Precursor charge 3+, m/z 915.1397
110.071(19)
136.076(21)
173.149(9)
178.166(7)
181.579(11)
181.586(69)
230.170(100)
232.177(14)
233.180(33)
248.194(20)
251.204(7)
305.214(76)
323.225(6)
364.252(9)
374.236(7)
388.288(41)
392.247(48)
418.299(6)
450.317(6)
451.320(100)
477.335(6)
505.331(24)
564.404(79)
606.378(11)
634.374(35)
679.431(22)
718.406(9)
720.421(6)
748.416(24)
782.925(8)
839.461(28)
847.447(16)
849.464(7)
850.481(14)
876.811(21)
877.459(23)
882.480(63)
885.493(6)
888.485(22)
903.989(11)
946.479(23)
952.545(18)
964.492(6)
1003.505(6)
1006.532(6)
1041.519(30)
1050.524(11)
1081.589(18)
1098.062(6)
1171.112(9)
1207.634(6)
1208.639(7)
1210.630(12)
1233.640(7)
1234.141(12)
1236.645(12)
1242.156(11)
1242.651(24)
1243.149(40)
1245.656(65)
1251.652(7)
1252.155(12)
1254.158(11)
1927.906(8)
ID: (tmtpro)-SLENES(ph)GK(tmtpro)EELC(cam)DLK(tmtpro)
Certainty: 0.99
Alternative assignments: none found
Modifications: a TMTpro tag on the N-terminus, phosphorylation on S6, a TMTpro tag on K8, carbamidomethylation on C12 and a TMTpro tag on K15; Precursor mass error: +0.1 ppm; Matched intensity: 52%; Bond coverage: 13 of 14; From protein: Myosin E, putative (PF3D7_0613900, C6KSY1); Position in protein: 906-920; Organism: Plasmodium falciparum; Peptide ends: one end was not made by the enzyme; Order taken from the database: G7-K8
Identified fragments:
m/z 305.214: cleaved tag
m/z 364.252: a1
m/z 392.247: b1
m/z 451.320: y1
m/z 477.335: a2
m/z 505.331: b2
m/z 564.404: y2
m/z 606.378: a3
m/z 634.374: b3
m/z 679.431: y3
m/z 718.406: b8-H3PO4^2
m/z 720.421: a4
m/z 748.416: b4
m/z 782.925: b9-H3PO4^2
m/z 839.461: y4
m/z 847.447: b10-H3PO4^2
m/z 849.464: a5
m/z 850.481: y9^2
m/z 877.459: b5
m/z 882.480: parent-H3PO4^3
m/z 903.989: b11-H3PO4^2
m/z 946.479: b6-H3PO4
m/z 952.545: y5
m/z 1003.505: b7-H3PO4
m/z 1006.532: y12-H3PO4^2
m/z 1041.519: b13-H3PO4^2
m/z 1081.589: y6
m/z 1098.062: b14-H3PO4^2
m/z 1210.630: y7

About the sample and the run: The sample was sourced from Plasmodium falciparum 3D7. Sample details: strain: 3D7; material: schizonts; treatment: compound 2 for 2 h then washout for 15 min; extract: phosphopeptides (SMOAC TiO2 and Fe-NTA), high pH reversed-phase fraction; tmt mix: PKG-GFP control, pkg T695A and pkg T695E lines (rapamycin treated), 3 biological x 2 technical replicates; fraction: 4. The digesting enzyme was trypsin. MS2 spectra: HCD, acquired on Orbitrap Eclipse.